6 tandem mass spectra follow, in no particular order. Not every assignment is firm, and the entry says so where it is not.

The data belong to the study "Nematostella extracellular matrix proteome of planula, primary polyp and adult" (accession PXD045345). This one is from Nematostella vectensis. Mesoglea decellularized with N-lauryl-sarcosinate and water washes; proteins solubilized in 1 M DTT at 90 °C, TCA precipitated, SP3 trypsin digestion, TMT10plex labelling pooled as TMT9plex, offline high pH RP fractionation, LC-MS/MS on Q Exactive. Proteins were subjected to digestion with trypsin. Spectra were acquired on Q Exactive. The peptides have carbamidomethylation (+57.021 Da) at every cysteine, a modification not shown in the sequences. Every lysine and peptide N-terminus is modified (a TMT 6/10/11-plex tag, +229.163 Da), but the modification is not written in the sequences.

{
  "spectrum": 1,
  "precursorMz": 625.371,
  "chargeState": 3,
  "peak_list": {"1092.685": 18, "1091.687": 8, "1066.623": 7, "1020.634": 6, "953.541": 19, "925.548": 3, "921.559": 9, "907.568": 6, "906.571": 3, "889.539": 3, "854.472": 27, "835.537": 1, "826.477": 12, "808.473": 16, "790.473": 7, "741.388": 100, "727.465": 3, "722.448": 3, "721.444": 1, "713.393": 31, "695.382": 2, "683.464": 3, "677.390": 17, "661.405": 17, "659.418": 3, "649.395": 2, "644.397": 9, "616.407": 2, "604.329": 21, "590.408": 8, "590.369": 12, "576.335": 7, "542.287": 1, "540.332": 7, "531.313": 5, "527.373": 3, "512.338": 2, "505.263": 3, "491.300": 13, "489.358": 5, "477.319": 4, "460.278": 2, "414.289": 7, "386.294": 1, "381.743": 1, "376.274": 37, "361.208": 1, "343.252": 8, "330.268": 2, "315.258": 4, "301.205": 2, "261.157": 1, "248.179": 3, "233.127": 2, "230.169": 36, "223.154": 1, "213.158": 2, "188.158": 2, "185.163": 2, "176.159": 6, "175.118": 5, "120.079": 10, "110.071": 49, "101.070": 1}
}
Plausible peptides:
1. AM(ox)GVHIVLFAVDK	very strong
Mods: oxidation on M2
Calculated mass: 1873.0901 Da
Matched intensity: 77%
Marked peaks:
b5: 741.388
Imm-H: 110.071
y1: 376.274
tag ion: 230.169
a5: 713.393
b6: 854.472
b4: 604.329
b7: 953.541
b5-CH4SO: 677.390
y4: 661.405
y5: 808.473
y2: 491.300
y3: 590.369
a6: 826.477
Imm-F: 120.079
y6: 921.559
a4: 576.335
b6-CH4SO: 790.473
b4-CH4SO: 540.332
b8: 1066.623
y7: 1020.634
a7: 925.548
b7-CH4SO: 889.539
b3: 505.263
internal-IV: 213.158
b1: 301.205
internal-IV-CO: 185.163
internal-LF: 261.157

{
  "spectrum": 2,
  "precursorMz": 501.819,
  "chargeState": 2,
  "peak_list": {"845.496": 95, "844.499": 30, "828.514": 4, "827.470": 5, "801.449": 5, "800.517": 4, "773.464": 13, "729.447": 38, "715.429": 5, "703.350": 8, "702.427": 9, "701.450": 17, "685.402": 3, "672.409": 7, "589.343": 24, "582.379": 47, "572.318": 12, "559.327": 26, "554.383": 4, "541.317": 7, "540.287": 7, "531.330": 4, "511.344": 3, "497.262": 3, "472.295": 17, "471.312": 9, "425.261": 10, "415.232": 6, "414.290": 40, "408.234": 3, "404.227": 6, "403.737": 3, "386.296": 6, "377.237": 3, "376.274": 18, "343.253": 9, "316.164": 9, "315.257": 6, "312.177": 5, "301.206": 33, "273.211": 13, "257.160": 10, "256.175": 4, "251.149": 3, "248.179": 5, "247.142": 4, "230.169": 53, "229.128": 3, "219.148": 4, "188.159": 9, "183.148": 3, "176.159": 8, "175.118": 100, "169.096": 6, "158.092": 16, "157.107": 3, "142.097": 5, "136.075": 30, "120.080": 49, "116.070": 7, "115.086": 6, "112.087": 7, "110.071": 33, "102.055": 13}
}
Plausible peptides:
1. ALPAFVR	strong
Mods: only the fixed ones
Calculated mass: 1001.6225 Da
Matched intensity: 56%
Marked peaks:
y1: 175.118
tag ion: 230.169
Imm-F: 120.080
b4: 582.379
b2: 414.290
b5: 729.447
b1: 301.206
y5: 589.343
a5: 701.450
y1-NH3: 158.092
a1: 273.211
y5-NH3: 572.318
y2-NH3: 257.160
y6: 702.427
internal-PAF: 316.164
Imm-R-NH3: 112.087
a2: 386.296
y3-NH3: 404.227
internal-PA: 169.096
internal-PAFV: 415.232
a6: 800.517
internal-FV-CO: 219.148
a4: 554.383
internal-FV: 247.142
y2-H2O: 256.175
b6: 828.514
b3: 511.344
y6-NH3: 685.402
y1-H2O: 157.107

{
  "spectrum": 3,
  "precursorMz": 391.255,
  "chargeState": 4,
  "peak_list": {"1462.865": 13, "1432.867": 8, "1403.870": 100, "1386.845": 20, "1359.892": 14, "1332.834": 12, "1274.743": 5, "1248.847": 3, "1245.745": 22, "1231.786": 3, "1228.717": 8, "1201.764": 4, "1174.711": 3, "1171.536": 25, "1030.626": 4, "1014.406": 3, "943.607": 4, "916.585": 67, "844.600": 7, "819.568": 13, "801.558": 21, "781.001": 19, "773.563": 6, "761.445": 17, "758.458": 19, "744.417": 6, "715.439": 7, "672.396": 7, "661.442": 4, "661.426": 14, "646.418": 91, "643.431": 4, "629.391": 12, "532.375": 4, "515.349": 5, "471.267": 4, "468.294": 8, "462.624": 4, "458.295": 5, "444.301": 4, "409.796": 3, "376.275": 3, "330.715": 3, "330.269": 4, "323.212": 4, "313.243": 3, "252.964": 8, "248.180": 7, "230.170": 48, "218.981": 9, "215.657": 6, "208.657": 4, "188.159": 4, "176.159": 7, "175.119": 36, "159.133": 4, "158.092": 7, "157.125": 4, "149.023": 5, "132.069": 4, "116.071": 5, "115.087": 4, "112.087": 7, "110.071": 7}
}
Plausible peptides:
1. TIKDNKR	very strong
Mods: only the fixed ones
Calculated mass: 1560.9920 Da
Matched intensity: 42%
Marked peaks:
y3: 646.418
b4: 916.585
tag ion: 230.170
y1: 175.119
b3: 801.558
y4: 761.445
y3-NH3: 629.391
y1-NH3: 158.092
Imm-R-NH3: 112.087
y4-NH3: 744.417
a3: 773.563
y2-NH3: 515.349
b2: 444.301
b5: 1030.626
y2: 532.375
y6: 1231.786

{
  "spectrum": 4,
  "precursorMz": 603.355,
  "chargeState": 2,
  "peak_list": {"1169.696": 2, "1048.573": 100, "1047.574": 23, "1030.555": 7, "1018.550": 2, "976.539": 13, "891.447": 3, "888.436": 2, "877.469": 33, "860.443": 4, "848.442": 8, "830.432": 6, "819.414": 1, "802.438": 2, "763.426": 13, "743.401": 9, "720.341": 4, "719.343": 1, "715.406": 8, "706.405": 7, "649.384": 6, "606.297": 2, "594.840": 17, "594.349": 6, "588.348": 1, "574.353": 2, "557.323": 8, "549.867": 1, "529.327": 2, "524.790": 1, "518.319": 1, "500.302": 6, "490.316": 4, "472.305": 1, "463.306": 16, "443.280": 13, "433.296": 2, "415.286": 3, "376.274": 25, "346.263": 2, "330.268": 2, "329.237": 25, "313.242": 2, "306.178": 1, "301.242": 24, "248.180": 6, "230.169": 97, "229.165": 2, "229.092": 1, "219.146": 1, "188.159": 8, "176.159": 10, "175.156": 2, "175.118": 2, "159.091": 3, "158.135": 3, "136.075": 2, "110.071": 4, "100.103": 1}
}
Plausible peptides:
1. VGGGGCIK	moderate
Marked peaks:
tag ion: 230.169
y7: 877.469
b1: 329.237
y1: 376.274
a1: 301.242
parent-NH3++: 594.840
y5: 763.426
b3: 443.280
b5: 557.323
y4: 706.405
b7: 830.432
y3: 649.384
b4: 500.302
parent-H2O++: 594.349
y7-NH3: 860.443
a3: 415.286
a5: 529.327
a7: 802.438
internal-GGGG: 229.092
a4: 472.305

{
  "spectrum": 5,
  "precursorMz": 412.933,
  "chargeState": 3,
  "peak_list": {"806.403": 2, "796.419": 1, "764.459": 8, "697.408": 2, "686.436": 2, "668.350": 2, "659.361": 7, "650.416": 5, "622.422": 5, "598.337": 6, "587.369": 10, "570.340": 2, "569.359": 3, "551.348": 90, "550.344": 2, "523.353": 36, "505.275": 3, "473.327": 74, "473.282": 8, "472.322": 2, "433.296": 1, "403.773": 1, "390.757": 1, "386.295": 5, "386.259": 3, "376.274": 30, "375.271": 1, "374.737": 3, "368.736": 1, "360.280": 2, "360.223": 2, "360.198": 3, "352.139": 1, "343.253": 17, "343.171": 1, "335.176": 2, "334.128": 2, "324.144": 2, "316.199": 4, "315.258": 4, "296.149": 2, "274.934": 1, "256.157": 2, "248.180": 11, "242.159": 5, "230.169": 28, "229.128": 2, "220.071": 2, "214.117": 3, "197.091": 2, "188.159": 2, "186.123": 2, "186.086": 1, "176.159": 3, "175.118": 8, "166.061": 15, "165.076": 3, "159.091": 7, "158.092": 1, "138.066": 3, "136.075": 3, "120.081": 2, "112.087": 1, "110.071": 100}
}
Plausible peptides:
1. LAHVNPK	moderate
Marked peaks:
Imm-H: 110.071
b3: 551.348
y2: 473.327
a3: 523.353
y1: 376.274
tag ion: 230.169
b1: 343.253
y3: 587.369
b5: 764.459
a2: 386.295
b4: 650.416
a4: 622.422
a1: 315.258
internal-VN: 214.117
y3-H2O: 569.359
y4: 686.436
y3-NH3: 570.340
internal-VN-CO: 186.123

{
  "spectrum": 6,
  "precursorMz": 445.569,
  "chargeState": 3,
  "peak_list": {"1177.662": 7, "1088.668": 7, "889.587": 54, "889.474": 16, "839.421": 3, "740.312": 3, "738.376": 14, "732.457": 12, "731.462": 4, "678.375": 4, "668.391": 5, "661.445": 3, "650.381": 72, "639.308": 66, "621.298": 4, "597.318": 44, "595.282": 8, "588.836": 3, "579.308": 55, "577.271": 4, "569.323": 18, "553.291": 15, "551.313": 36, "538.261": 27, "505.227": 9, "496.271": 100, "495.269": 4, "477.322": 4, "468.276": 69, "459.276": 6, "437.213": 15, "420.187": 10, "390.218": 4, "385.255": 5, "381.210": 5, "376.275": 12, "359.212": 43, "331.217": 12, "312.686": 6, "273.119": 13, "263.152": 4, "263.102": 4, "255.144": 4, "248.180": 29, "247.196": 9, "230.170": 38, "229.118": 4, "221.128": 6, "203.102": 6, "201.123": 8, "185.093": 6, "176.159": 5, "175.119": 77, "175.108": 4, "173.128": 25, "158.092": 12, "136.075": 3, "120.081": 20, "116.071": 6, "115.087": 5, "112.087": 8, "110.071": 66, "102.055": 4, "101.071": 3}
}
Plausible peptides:
1. EHTVTTFDR	very strong
Mods: only the fixed ones
Calculated mass: 1333.6829 Da
Matched intensity: 67%
Marked peaks:
b2: 496.271
y1: 175.119
a2: 468.276
y5: 639.308
Imm-H: 110.071
b3-H2O: 579.308
b3: 597.318
b1: 359.212
tag ion: 230.170
y4: 538.261
internal-TV-CO: 173.128
Imm-F: 120.081
a3: 569.323
y3: 437.213
y6: 738.376
y2-NH3: 273.119
y1-NH3: 158.092
a1: 331.217
y3-NH3: 420.187
internal-TV: 201.123
Imm-R-NH3: 112.087
internal-TT: 203.102
internal-TT-H2O: 185.093
y5-H2O: 621.298
Imm-E: 102.055
internal-TT-CO: 175.108
internal-FD: 263.102
b4-H2O: 678.375
b5-H2O++: 390.218
y7: 839.421